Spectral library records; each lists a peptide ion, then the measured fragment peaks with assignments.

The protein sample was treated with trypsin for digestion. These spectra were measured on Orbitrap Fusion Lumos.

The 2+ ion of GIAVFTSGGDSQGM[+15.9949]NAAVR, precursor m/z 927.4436
171.113; 38 <b2>
175.119; 15 <y1>
181.097; 29
199.107; 9
242.149; 51 <b3>
296.122; 10
313.223; 10
345.224; 8 <y3>
395.156; 39
413.166; 11
530.302; 9 <y5>
601.299; 8
670.363; 15 <y7-64>
687.383; 8
714.383; 8
734.359; 9 <y7>
798.409; 7
843.428; 9
871.472; 7
885.448; 45 <y9-64>
925.434; 8
949.447; 17 <y9>
972.472; 9
1000.481; 10 <y10-64>
1050.560; 7
1057.490; 22
1114.518; 42 <y12-64>
1178.514; 17 <y12>
1201.550; 69 <y13-64>
1231.571; 9
1265.544; 14 <y13>
1266.582; 9
1267.599; 13
1284.643; 65
1302.594; 76 <y14-64>
1328.635; 100
1366.583; 14 <y14>
1378.655; 7
1449.665; 75 <y15-64>
1513.668; 13 <y15>
Probability: 0.99

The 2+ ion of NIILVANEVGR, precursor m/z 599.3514
120.081; 20
129.102; 10
147.113; 13
175.119; 6 <y1>
185.165; 100
200.103; 8
200.139; 26 <a2>
213.160; 29
228.135; 27 <b2>
262.140; 15
276.134; 21
330.146; 6
341.219; 21 <b3>
343.208; 6
347.172; 25
363.187; 28
457.220; 7
458.205; 13
475.228; 8
485.282; 8
492.241; 7
510.256; 54
574.293; 6 <y5>
605.276; 8
620.306; 7
621.288; 32
638.315; 23
645.332; 20 <y6>
744.401; 26 <y7>
750.351; 5
785.383; 60
820.359; 11
838.391; 7
856.419; 68
857.465; 47
966.466; 93
967.453; 79
970.568; 33 <y9>
984.474; 66
1083.548; 11
Probability: 0.99

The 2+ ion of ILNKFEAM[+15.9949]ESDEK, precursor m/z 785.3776
136.074; 23
147.113; 37 <y1>
175.119; 18
199.180; 49 <a2>
209.092; 18
216.097; 15
226.118; 37
227.174; 26 <b2>
228.135; 20
243.144; 31
244.092; 72
248.160; 32
258.144; 41 <y2-18>
276.155; 24 <y2>
351.205; 17
379.201; 40
391.179; 16 <y3>
407.155; 48
466.227; 14
478.213; 33 <y4>
542.265; 25
599.271; 21
607.254; 16 <y5>
670.319; 26
690.287; 19 <y6-64>
721.386; 40
761.326; 29 <y7-64>
767.334; 34
825.327; 20 <y7>
872.358; 18
890.364; 54 <y8-64>
917.515; 30
954.367; 35 <y8>
1017.444; 14
1037.431; 100 <y9-64>
1101.432; 35 <y9>
1165.531; 18 <y10-64>
1229.529; 16 <y10>
1279.571; 21 <y11-64>
1343.584; 17 <y11>
Probability: 0.99

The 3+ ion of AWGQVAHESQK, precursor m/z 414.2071
129.066; 9
129.102; 32 <y1-18>
130.086; 13 <y1-17>
132.081; 42
147.113; 20 <y1>
159.092; 46 <Imm-W>
169.061; 26
187.087; 80
209.103; 15 <int. AH>
230.129; 60 <a2>
240.135; 12
258.124; 16 <b2>
259.122; 14
267.109; 17 <int. HE>
285.156; 17 <int. GQV>
308.172; 11 <int. VAH>
338.146; 17 <int. AHE>
339.113; 32
362.204; 29 <y3>
371.168; 87
437.214; 16 <int. VAHE>
473.236; 14 <y4-18>
491.247; 36 <y4>
524.248; 9
553.238; 9
622.295; 15
628.306; 74 <y5>
634.301; 9
652.306; 11
664.307; 9
682.323; 9 <y6-17>
699.342; 100 <y6>
709.327; 13
791.355; 9
798.410; 73 <y7>
909.438; 25 <y8-17>
948.453; 9
966.460; 10
983.488; 43 <y9>
1152.544; 14 <y10-17>
Probability: 0.99